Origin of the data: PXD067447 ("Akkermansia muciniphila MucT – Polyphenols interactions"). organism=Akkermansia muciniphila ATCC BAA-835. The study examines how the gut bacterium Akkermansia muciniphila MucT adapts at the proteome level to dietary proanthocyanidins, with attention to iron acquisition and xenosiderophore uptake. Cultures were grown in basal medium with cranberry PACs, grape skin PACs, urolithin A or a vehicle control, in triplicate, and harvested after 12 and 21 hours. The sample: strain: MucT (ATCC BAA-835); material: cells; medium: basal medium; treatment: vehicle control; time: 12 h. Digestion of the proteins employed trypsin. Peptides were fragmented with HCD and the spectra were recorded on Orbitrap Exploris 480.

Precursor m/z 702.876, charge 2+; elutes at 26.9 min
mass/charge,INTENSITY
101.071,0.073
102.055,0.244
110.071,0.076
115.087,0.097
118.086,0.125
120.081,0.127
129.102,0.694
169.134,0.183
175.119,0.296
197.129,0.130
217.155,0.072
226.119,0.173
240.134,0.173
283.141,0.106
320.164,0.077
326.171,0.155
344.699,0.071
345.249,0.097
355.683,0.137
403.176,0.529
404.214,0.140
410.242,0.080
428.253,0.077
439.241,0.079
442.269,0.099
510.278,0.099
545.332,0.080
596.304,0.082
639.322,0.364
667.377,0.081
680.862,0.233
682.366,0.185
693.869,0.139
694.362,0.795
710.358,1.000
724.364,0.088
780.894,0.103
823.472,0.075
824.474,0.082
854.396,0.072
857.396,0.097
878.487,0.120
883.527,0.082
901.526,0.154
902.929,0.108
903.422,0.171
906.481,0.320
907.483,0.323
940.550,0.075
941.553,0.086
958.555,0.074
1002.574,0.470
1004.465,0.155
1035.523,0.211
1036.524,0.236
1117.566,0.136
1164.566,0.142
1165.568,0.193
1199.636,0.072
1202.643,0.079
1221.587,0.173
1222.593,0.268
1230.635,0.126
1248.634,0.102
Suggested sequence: RMDTPQGAFILR (very high)
Molecular formula: C61H101N19O17S; Theoretical neutral mass: 1403.7344 Da; From protein: tRNA-specific 2-thiouridylase MnmA (mnmA, B2UPK4); Protein positions: 128-139; Species: Akkermansia muciniphila; Neutral mass: 1403.737 Da
Peak assignments: y1 at 175.119, y8 at 901.526, y9 at 1002.574, y11 at 1248.634, b3 at 403.176, b8 at 857.396, b9 at 1004.465, b11 at 1230.635, a11 at 1202.643, precursor-H2O^2 at 693.869, precursor-NH3^2 at 694.362, int. PQG at 283.141, imm(Q) at 101.071, imm(F) at 120.081